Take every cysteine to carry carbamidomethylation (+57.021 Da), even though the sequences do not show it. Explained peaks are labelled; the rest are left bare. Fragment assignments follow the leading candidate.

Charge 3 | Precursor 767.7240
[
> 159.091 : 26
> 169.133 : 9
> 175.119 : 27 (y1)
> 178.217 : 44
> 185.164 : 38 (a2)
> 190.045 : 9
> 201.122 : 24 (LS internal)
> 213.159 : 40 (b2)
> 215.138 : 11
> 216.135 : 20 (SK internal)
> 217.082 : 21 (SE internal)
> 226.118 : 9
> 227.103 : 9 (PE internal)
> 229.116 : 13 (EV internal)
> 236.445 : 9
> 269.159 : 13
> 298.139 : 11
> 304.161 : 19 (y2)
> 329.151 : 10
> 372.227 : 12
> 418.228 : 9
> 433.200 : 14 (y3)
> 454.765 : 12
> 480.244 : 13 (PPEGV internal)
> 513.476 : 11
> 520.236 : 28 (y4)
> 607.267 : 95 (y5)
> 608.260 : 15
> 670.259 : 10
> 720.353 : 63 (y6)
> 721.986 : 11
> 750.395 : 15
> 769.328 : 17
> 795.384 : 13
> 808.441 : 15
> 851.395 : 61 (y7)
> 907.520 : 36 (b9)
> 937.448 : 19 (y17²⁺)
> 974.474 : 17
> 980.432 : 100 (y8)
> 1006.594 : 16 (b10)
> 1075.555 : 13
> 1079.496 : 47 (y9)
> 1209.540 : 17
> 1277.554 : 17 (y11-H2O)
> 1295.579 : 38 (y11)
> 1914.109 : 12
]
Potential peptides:
1. VLSKPPEGVVSEVEMLSSQ(deam)ER, 98%
Modifications: deamidation on Q19
Formula: C98H165N25O36S
Monoisotopic mass: 2300.1570 Da
Intensity explained: 68%
Source protein: A-kinase anchor protein 12 (AKAP12, Q02952)
Taxon: Homo sapiens
Measured neutral mass: 2300.150 Da

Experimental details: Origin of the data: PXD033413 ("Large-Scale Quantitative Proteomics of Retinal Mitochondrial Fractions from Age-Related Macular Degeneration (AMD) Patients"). The sample material stems from Homo sapiens. Sample details: material: retinal pigment epithelium, organelle-enriched fraction; clinical group: early AMD (Minnesota Grading System stage 2). The digest was prepared with trypsin. Recorded on Orbitrap Fusion Lumos.